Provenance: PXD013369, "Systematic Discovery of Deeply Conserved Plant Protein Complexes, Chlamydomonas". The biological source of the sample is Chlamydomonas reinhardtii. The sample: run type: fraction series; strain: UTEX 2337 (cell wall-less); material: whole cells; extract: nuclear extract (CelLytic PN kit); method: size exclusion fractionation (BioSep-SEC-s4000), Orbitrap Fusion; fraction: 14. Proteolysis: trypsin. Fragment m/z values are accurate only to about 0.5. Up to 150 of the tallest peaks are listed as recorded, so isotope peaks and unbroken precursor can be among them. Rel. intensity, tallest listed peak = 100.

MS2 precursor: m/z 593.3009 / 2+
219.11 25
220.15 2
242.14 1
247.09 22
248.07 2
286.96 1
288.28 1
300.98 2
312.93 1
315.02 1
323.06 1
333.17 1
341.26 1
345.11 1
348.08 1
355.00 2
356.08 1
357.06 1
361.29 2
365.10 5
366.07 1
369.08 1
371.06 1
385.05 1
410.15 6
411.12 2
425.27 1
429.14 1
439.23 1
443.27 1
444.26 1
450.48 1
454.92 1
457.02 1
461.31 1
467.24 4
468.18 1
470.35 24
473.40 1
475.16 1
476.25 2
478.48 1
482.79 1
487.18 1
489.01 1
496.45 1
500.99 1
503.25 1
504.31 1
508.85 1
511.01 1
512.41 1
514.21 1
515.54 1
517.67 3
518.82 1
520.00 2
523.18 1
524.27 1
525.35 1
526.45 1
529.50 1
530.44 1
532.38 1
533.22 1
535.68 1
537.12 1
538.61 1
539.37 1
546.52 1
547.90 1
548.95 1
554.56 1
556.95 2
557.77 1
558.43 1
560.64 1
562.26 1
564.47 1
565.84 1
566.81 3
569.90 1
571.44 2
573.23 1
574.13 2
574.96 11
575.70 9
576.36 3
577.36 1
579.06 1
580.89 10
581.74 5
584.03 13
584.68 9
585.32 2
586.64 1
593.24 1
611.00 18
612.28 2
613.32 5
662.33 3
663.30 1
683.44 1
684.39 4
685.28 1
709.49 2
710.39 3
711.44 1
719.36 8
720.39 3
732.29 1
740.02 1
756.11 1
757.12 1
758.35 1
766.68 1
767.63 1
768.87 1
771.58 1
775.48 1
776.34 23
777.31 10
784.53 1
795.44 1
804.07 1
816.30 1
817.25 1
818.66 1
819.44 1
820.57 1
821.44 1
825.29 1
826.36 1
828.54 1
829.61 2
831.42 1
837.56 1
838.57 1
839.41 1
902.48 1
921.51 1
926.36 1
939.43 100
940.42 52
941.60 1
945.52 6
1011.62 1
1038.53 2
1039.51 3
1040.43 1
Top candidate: FVYGGWDTIK
Probability correct: 0.99
Also possible: n/a
Modified residues: none
Formula: C58H80N12O15
Theoretical neutral mass: 1184.5866 Da
Precursor error: +0.5 ppm
Explained intensity: 60%
Bonds covered: 6 of 9
From protein: Apple domain-containing protein (CHLRE_09g397660v5, A0A2K3DER4)
Taxon: Chlamydomonas reinhardtii
Measured neutral mass: 1184.587 Da
Stretches of unproven order: F1-V2, D7-I9
Matched peaks: [(219.11, "a(2)"), (247.09, "b(2)"), (410.15, "b(3)"), (411.12, "b(3) isotope"), (467.24, "b(4)"), (468.18, "b(4) isotope"), (470.35, "y(8)²⁺"), (584.03, "p-H2O²⁺"), (662.33, "y(5)"), (663.30, "y(5) isotope"), (710.39, "b(6)"), (711.44, "b(6) isotope"), (719.36, "y(6)"), (720.39, "y(6) isotope"), (776.34, "y(7)"), (777.31, "y(7) isotope"), (939.43, "y(8)"), (940.42, "y(8) isotope"), (1039.51, "b(9)"), (1040.43, "b(9) isotope")]